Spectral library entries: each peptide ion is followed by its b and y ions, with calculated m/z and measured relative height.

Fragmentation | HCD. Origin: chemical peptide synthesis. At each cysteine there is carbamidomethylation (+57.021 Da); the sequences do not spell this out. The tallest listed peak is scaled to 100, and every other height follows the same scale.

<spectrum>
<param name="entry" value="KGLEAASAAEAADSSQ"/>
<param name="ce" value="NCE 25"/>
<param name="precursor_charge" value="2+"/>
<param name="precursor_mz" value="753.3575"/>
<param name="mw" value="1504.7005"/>
<msms>
<p mz="147.076" RelativeIntensity="100" label="y1"/>
<p mz="234.108" RelativeIntensity="98" label="y2"/>
<p mz="928.473" RelativeIntensity="55" label="b10"/>
<p mz="1070.548" RelativeIntensity="53" label="b12"/>
<p mz="500.259" RelativeIntensity="49" label="b11(2+)"/>
<p mz="999.511" RelativeIntensity="48" label="b11"/>
<p mz="1185.575" RelativeIntensity="43" label="b13"/>
<p mz="1272.607" RelativeIntensity="38" label="b14"/>
<p mz="535.777" RelativeIntensity="33" label="b12(2+)"/>
<p mz="799.431" RelativeIntensity="33" label="b9"/>
<p mz="321.140" RelativeIntensity="32" label="y3"/>
<p mz="507.205" RelativeIntensity="30" label="y5"/>
<p mz="578.242" RelativeIntensity="29" label="y6"/>
<p mz="728.394" RelativeIntensity="29" label="b8"/>
<p mz="570.325" RelativeIntensity="28" label="b6"/>
<p mz="636.807" RelativeIntensity="28" label="b14(2+)"/>
<p mz="593.291" RelativeIntensity="27" label="b13(2+)"/>
<p mz="436.167" RelativeIntensity="26" label="y4"/>
<p mz="1359.639" RelativeIntensity="25" label="b15"/>
<p mz="464.740" RelativeIntensity="22" label="b10(2+)"/>
<p mz="657.357" RelativeIntensity="16" label="b7"/>
<p mz="707.284" RelativeIntensity="15" label="y7"/>
<p mz="499.287" RelativeIntensity="12" label="b5"/>
<p mz="778.321" RelativeIntensity="12" label="y8"/>
<p mz="428.250" RelativeIntensity="7" label="b4"/>
<p mz="936.391" RelativeIntensity="6" label="y10"/>
<p mz="400.219" RelativeIntensity="5" label="b9(2+)"/>
<p mz="680.323" RelativeIntensity="5" label="b15(2+)"/>
<p mz="299.208" RelativeIntensity="4" label="b3"/>
<p mz="849.358" RelativeIntensity="4" label="y9"/>
<p mz="1078.465" RelativeIntensity="3" label="y12"/>
<p mz="1007.428" RelativeIntensity="2" label="y11"/>
</msms>
</spectrum>

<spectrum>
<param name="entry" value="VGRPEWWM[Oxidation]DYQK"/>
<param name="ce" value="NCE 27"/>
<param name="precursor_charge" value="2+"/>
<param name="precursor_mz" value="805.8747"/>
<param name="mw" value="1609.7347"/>
<msms>
<p mz="438.235" RelativeIntensity="100" label="y3"/>
<p mz="1173.515" RelativeIntensity="100" label="b9"/>
<p mz="313.198" RelativeIntensity="80" label="b3"/>
<p mz="147.113" RelativeIntensity="60" label="y1"/>
<p mz="587.261" RelativeIntensity="60" label="b9(2+)"/>
<p mz="1336.578" RelativeIntensity="60" label="b10"/>
<p mz="275.171" RelativeIntensity="40" label="y2"/>
<p mz="539.294" RelativeIntensity="40" label="b5"/>
<p mz="553.262" RelativeIntensity="40" label="y4"/>
<p mz="668.793" RelativeIntensity="40" label="b10(2+)"/>
<p mz="725.373" RelativeIntensity="40" label="b6"/>
<p mz="911.452" RelativeIntensity="40" label="b7"/>
<p mz="1058.488" RelativeIntensity="40" label="b8"/>
<p mz="1298.551" RelativeIntensity="40" label="y9"/>
<p mz="1464.636" RelativeIntensity="40" label="b11"/>
<p mz="732.822" RelativeIntensity="20" label="b11(2+)"/>
</msms>
</spectrum>

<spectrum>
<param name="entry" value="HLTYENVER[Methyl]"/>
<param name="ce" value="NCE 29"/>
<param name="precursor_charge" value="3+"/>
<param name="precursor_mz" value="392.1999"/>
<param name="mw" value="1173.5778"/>
<msms>
<p mz="251.150" RelativeIntensity="100" label="b2"/>
<p mz="318.177" RelativeIntensity="86" label="y2"/>
<p mz="352.198" RelativeIntensity="72" label="b3"/>
<p mz="189.135" RelativeIntensity="70" label="y1"/>
<p mz="531.289" RelativeIntensity="52" label="y4"/>
<p mz="515.261" RelativeIntensity="47" label="b4"/>
<p mz="417.246" RelativeIntensity="42" label="y3"/>
<p mz="758.347" RelativeIntensity="38" label="b6"/>
<p mz="644.304" RelativeIntensity="26" label="b5"/>
<p mz="209.126" RelativeIntensity="4" label="y3(2+)"/>
<p mz="660.331" RelativeIntensity="3" label="y5"/>
</msms>
</spectrum>

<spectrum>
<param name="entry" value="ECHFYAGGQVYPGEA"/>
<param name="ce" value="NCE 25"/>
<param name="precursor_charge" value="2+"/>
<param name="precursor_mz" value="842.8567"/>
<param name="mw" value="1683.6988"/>
<msms>
<p mz="373.172" RelativeIntensity="100" label="y4"/>
<p mz="1312.542" RelativeIntensity="50" label="b11"/>
<p mz="1149.478" RelativeIntensity="27" label="b10"/>
<p mz="536.235" RelativeIntensity="19" label="y5"/>
<p mz="1050.410" RelativeIntensity="10" label="b9"/>
<p mz="808.308" RelativeIntensity="6" label="b6"/>
<p mz="525.709" RelativeIntensity="5" label="b9(2+)"/>
<p mz="575.243" RelativeIntensity="5" label="b10(2+)"/>
<p mz="737.271" RelativeIntensity="4" label="b5"/>
<p mz="219.098" RelativeIntensity="3" label="y2"/>
<p mz="574.208" RelativeIntensity="3" label="b4"/>
<p mz="276.119" RelativeIntensity="2" label="y3"/>
<p mz="427.139" RelativeIntensity="2" label="b3"/>
<p mz="865.330" RelativeIntensity="2" label="b7"/>
<p mz="922.351" RelativeIntensity="2" label="b8"/>
</msms>
</spectrum>

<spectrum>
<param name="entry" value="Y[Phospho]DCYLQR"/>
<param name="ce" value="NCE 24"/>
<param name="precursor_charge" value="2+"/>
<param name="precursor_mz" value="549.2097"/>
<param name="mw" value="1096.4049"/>
<msms>
<p mz="416.262" RelativeIntensity="100" label="y3"/>
<p mz="303.178" RelativeIntensity="99" label="y2"/>
<p mz="579.325" RelativeIntensity="93" label="y4"/>
<p mz="739.356" RelativeIntensity="92" label="y5"/>
<p mz="519.095" RelativeIntensity="79" label="b3"/>
<p mz="175.119" RelativeIntensity="62" label="y1"/>
<p mz="370.181" RelativeIntensity="41" label="y5(2+)"/>
<p mz="359.064" RelativeIntensity="32" label="b2"/>
<p mz="854.383" RelativeIntensity="25" label="y6"/>
<p mz="795.242" RelativeIntensity="19" label="b5"/>
<p mz="682.158" RelativeIntensity="15" label="b4"/>
<p mz="923.300" RelativeIntensity="8" label="b6"/>
<p mz="427.695" RelativeIntensity="6" label="y6(2+)"/>
</msms>
</spectrum>

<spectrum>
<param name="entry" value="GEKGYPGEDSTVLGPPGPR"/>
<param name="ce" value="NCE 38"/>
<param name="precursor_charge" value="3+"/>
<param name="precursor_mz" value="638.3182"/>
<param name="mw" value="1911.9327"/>
<msms>
<p mz="580.320" RelativeIntensity="100" label="y6"/>
<p mz="693.404" RelativeIntensity="71" label="y7"/>
<p mz="523.299" RelativeIntensity="45" label="y5"/>
<p mz="426.246" RelativeIntensity="23" label="y4"/>
<p mz="535.251" RelativeIntensity="19" label="b5"/>
<p mz="792.473" RelativeIntensity="17" label="y8"/>
<p mz="262.153" RelativeIntensity="13" label="y5(2+)"/>
<p mz="893.520" RelativeIntensity="6" label="y9"/>
<p mz="632.304" RelativeIntensity="5" label="b6"/>
<p mz="933.395" RelativeIntensity="5" label="b9"/>
<p mz="175.119" RelativeIntensity="4" label="y1"/>
<p mz="329.193" RelativeIntensity="4" label="y3"/>
<p mz="689.325" RelativeIntensity="4" label="b7"/>
<p mz="818.368" RelativeIntensity="4" label="b8"/>
<p mz="187.071" RelativeIntensity="3" label="b2"/>
<p mz="372.188" RelativeIntensity="3" label="b4"/>
<p mz="1121.475" RelativeIntensity="3" label="b11"/>
<p mz="213.627" RelativeIntensity="2" label="y4(2+)"/>
<p mz="272.172" RelativeIntensity="2" label="y2"/>
<p mz="315.166" RelativeIntensity="2" label="b3"/>
<p mz="980.552" RelativeIntensity="2" label="y10"/>
<p mz="1220.543" RelativeIntensity="2" label="b12"/>
<p mz="1095.579" RelativeIntensity="1" label="y11"/>
</msms>
</spectrum>

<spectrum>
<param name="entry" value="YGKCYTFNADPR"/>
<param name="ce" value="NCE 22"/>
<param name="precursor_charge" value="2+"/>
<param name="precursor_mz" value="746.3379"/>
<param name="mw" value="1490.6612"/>
<msms>
<p mz="272.172" RelativeIntensity="100" label="y2"/>
<p mz="1220.504" RelativeIntensity="49" label="b10"/>
<p mz="1143.489" RelativeIntensity="5" label="y9"/>
<p mz="509.218" RelativeIntensity="4" label="b4"/>
<p mz="636.296" RelativeIntensity="4" label="y10(2+)"/>
<p mz="349.187" RelativeIntensity="3" label="b3"/>
<p mz="672.281" RelativeIntensity="3" label="b5"/>
<p mz="820.395" RelativeIntensity="3" label="y7"/>
<p mz="983.458" RelativeIntensity="3" label="y8"/>
<p mz="664.806" RelativeIntensity="2" label="y11(2+)"/>
<p mz="719.347" RelativeIntensity="2" label="y6"/>
<p mz="773.329" RelativeIntensity="2" label="b6"/>
<p mz="572.279" RelativeIntensity="1" label="y5"/>
<p mz="920.397" RelativeIntensity="1" label="b7"/>
</msms>
</spectrum>